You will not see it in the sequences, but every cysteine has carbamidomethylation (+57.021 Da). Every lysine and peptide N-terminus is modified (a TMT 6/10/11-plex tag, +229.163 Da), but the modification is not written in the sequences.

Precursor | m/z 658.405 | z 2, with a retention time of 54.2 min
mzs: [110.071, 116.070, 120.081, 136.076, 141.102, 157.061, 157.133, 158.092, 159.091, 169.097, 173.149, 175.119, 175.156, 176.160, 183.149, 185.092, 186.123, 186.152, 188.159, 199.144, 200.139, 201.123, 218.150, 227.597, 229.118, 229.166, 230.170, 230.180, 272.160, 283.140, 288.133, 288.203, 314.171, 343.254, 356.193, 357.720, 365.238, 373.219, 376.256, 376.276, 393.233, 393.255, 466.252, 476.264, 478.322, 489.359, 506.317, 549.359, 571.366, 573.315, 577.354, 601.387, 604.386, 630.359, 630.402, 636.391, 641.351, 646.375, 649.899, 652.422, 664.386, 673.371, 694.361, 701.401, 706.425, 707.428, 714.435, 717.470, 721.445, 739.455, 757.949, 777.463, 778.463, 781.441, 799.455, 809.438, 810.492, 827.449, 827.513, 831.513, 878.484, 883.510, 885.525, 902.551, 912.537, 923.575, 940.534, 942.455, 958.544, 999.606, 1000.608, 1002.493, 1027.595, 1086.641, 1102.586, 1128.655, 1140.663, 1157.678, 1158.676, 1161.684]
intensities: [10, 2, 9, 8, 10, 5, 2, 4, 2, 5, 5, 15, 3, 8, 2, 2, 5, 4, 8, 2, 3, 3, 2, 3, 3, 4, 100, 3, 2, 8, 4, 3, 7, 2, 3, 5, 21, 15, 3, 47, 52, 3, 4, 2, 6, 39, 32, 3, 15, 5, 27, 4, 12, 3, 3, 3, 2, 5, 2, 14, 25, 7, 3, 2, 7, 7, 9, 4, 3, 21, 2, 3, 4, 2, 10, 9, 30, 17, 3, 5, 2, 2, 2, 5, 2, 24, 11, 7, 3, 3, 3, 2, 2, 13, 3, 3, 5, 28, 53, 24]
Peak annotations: 376.28: y1+ | 489.36: y2+ | 652.42: y3+ | 739.46: y4+ | 810.49: y5+ | 923.58: y6+ | 393.23: b1+ | 506.32: b2+ | 577.35: b3+ | 664.39: b4+ | 827.45: b5+ | 940.53: b6+ | 721.45: y4-H2O+ | 646.38: b4-H2O+ | 809.44: b5-H2O+ | 365.24: a1+ | 478.32: a2+ | 549.36: a3+ | 636.39: a4+ | 799.46: a5+ | 912.54: a6+ | 272.16: int LAS | 136.08: Imm-Y | 230.17: cleaved tag
Match: YLASYLK
Probability correct: 0.99
Mods: only the fixed ones | Chemical formula: C58[13C]8H104N10[15N]2O15 | Calculated mass: 1314.7953 Da | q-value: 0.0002 | Precursor neutral mass: 1314.795 Da

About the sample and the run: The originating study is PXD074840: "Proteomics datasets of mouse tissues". Material from Mus musculus was analysed. Sample details: strain: C57BL/6N; sex: male and female mixed in TMT set. Cleaved with trypsin. MS instrument: Orbitrap Exploris 240 | fragmentation: HCD.